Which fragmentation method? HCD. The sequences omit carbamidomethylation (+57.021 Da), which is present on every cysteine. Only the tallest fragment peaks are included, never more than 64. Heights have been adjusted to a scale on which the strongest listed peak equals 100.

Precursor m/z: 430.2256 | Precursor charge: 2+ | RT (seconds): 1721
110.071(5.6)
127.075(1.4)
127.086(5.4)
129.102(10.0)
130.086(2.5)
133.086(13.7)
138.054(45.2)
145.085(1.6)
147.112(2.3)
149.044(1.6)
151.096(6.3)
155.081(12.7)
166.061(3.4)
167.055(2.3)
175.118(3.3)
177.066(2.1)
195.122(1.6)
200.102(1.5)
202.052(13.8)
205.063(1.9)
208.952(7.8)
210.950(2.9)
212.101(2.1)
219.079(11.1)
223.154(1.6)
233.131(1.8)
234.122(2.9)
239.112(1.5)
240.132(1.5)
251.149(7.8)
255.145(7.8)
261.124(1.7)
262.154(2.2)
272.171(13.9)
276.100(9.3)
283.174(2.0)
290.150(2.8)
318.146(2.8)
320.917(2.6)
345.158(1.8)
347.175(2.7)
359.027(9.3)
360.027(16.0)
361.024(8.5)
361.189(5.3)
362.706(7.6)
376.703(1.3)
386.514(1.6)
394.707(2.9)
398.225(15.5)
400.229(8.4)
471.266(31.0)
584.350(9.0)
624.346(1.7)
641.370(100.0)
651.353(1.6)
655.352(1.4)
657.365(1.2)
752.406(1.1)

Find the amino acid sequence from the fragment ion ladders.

The precursor is at m/z 430.2256, its charge is 2+, and its neutral mass is 858.437 Da.

y series read C-terminus first; origin at water plus a proton (19.018):
y1 175.118: +156.100 = R
y2 272.171: +97.053 = P
y3 400.229: +128.058 = Q
y4 471.266: +71.037 = A
y5 584.350: +113.084 = L/I
y6 641.370: +57.020 = G
Beyond the last y ion, up to the whole peptide (MH+): 218.07 = perhaps A + M(+15.99), or M + S (order unknown)

b ions in order from the N-terminus, measured from a proton (1.007):
b2 219.079: +218.072 = perhaps A + M(+15.99), or M + S (order unknown)
b3 276.100: +57.021 = G

These singly charged ions give only part of the sequence: [gap 218.072]GLAQPR. I and L are not distinguished.

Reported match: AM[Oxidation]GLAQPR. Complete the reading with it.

AM[Oxidation] accounts for the 218.072 gap (calc. 218.073).
Its calculated mass is 858.438 Da, and the precursor gives 858.437.

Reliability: almost certain, 99%
Ions assigned: [(175.118, "y1"), (272.171, "y2"), (400.229, "y3"), (471.266, "y4"), (584.350, "y5"), (641.370, "y6"), (394.707, "y7^2+"), (219.079, "b2"), (276.100, "b3"), (255.145, "y2-17"), (624.346, "y6-17"), (362.706, "y7-64^2+"), (155.081, "b2-64"), (212.101, "b3-64"), (398.225, "prec-64^2+"), (200.102, "internal-AQ"), (205.063, "internal-M[Oxidation]G"), (318.146, "internal-M[Oxidation]GL")]